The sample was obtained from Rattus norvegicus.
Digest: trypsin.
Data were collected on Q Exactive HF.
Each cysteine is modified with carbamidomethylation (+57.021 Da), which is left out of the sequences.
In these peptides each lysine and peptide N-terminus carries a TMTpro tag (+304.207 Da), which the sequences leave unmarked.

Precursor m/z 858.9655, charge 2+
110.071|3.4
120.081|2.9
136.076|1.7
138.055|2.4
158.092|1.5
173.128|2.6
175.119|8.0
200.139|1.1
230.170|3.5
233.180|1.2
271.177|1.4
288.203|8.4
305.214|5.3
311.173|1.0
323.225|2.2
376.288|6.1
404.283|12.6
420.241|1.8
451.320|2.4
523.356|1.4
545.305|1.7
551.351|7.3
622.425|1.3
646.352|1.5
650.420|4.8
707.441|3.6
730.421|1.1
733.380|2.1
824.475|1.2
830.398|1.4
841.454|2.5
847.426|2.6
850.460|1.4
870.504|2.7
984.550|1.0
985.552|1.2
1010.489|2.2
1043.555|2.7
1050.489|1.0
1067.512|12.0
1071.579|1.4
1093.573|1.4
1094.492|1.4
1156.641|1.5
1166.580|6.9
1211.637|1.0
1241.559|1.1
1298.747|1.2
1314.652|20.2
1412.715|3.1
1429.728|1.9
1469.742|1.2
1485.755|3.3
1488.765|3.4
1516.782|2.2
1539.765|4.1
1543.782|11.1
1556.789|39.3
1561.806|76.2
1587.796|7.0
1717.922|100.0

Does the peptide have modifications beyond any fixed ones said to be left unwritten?
Modifications to report: none.

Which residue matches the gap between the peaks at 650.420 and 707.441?
Gap 57.021: glycine (G), residue mass 57.021.

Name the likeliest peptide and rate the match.
VFVGYNSTGAELR, probability 99%

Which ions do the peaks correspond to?
| m/z | ion |
|---|---|
| 175.119 | y1 |
| 288.203 | y2 |
| 545.305 | y5 |
| 646.352 | y6 |
| 733.380 | y7 |
| 847.426 | y8 |
| 1010.489 | y9 |
| 1067.512 | y10 |
| 1166.580 | y11 |
| 404.283 | b1 |
| 551.351 | b2 |
| 650.420 | b3 |
| 707.441 | b4 |
| 870.504 | b5 |
| 984.550 | b6 |
| 1071.579 | b7 |
| 1429.728 | b11 |
| 158.092 | y1-NH3 |
| 271.177 | y2-NH3 |
| 830.398 | y8-NH3 |
| 1050.489 | y10-NH3 |
| 1211.637 | b9-H2O |
| 376.288 | a1 |
| 523.356 | a2 |
| 622.425 | a3 |
| 850.460 | precursor-NH3++ |
| 120.081 | imm F |
| 136.076 | imm Y |
| 305.214 | cleaved tag |
| 985.552 | b6 iso1 |

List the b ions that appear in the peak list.
b1, b2, b3, b4, b5, b6, b7 and b11.